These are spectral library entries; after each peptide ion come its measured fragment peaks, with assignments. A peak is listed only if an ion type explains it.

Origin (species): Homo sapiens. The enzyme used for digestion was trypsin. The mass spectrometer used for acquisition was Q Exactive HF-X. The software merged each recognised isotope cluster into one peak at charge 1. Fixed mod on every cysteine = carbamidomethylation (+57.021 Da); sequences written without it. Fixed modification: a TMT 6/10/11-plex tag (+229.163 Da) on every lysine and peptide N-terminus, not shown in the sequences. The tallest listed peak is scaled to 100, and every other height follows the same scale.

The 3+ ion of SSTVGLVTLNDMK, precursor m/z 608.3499
104.0531 ... 5 (immonium M)
143.1184 ... 6 (internal GL-28)
171.1134 ... 5 (internal GL)
173.1291 ... 4 (internal TV-28)
183.1135 ... 10 (internal TV-18)
187.1448 ... 21 (internal TL-28)
197.1292 ... 4 (internal TL-18)
201.1241 ... 18 (internal TV)
215.1399 ... 8 (internal TL)
230.1711 ... 95 (cleaved tag)
376.2772 ... 57 (y1)
404.2362 ... 4 (b2)
505.2839 ... 20 (b3)
507.3179 ... 40 (y2)
576.3574 ... 5 (a4)
586.3436 ... 4 (b4-18)
604.3533 ... 20 (b4)
622.3456 ... 18 (y3)
661.3738 ... 100 (b5)
719.3616 ... 7 (y4-17)
736.3880 ... 31 (y4)
746.4642 ... 14 (a6)
774.4597 ... 58 (b6)
849.4794 ... 6 (y5)
873.5276 ... 11 (b7)
956.5645 ... 4 (b8-18)
974.5751 ... 5 (b8)
Probability correct: 99%

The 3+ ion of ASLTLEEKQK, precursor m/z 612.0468
102.0552 ... 4 (immonium E)
230.1710 ... 100 (cleaved tag)
273.2133 ... 13 (a1)
301.2083 ... 20 (b1)
360.2451 ... 3 (a2)
376.2767 ... 22 (y1)
388.2403 ... 13 (b2)
473.3301 ... 6 (a3)
487.3084 ... 3 (y2-17)
495.8224 ... 5 (y4^2)
501.3248 ... 10 (b3)
504.3362 ... 11 (y2)
602.3735 ... 14 (b4)
715.4564 ... 6 (b5)
844.5023 ... 4 (b6)
861.5948 ... 15 (y3)
1119.6786 ... 6 (y5)
1232.7657 ... 8 (y6)
1330.8033 ... 3 (b8)
Probability correct: 99%

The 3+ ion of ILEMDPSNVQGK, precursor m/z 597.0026
101.0711 ... 5 (immonium Q)
102.0551 ... 10 (immonium E)
104.0530 ... 6 (immonium M)
230.1708 ... 100 (cleaved tag)
281.1251 ... 7 (internal PSN-18)
299.1366 ... 10 (internal PSN)
315.2600 ... 18 (a1)
343.2550 ... 35 (b1)
376.2766 ... 35 (y1)
398.2040 ... 5 (internal PSNV)
433.2981 ... 65 (y2)
456.3393 ... 17 (b2)
543.3467 ... 14 (y3-18)
544.3297 ... 17 (y3-17)
561.3566 ... 49 (y3)
585.3822 ... 39 (b3)
660.4265 ... 7 (y4)
716.4220 ... 13 (b4)
831.4501 ... 83 (b5)
997.5266 ... 7 (b7-18)
1129.5791 ... 6 (b8)
Probability correct: 99%

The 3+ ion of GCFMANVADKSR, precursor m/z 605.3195
104.0530 ... 9 (immonium M)
112.0871 ... 7 (immonium R-17)
120.0810 ... 16 (immonium F)
133.0433 ... 6 (immonium C(cam))
158.0928 ... 6 (y1-17)
175.1194 ... 33 (y1)
230.1709 ... 100 (cleaved tag)
287.1924 ... 6 (b1)
447.2234 ... 16 (b2)
566.2976 ... 13 (a3)
594.2920 ... 28 (b3)
619.4105 ... 38 (y3)
697.3389 ... 6 (a4)
725.3331 ... 18 (b4)
734.4391 ... 5 (y4)
788.4483 ... 6 (y5-17)
796.3698 ... 14 (b5)
805.4761 ... 8 (y5)
910.4130 ... 8 (b6)
1018.5890 ... 5 (y7)
1089.6229 ... 6 (y8)
1220.6658 ... 6 (y9)
Probability correct: 99%

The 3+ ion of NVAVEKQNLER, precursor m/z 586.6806
101.0711 ... 4 (immonium Q)
102.0551 ... 6 (immonium E)
112.0871 ... 8 (immonium R-17)
158.0926 ... 9 (y1-17)
175.1193 ... 57 (y1)
230.1707 ... 100 (cleaved tag)
316.2182 ... 4 (a1)
344.2138 ... 15 (b1)
415.2874 ... 6 (a2)
443.2817 ... 11 (b2)
514.3202 ... 16 (b3)
613.3887 ... 8 (b4)
742.4310 ... 5 (b5)
1016.6047 ... 8 (y6)
1313.7966 ... 5 (a8)
1341.7911 ... 22 (b8)
Probability correct: 99%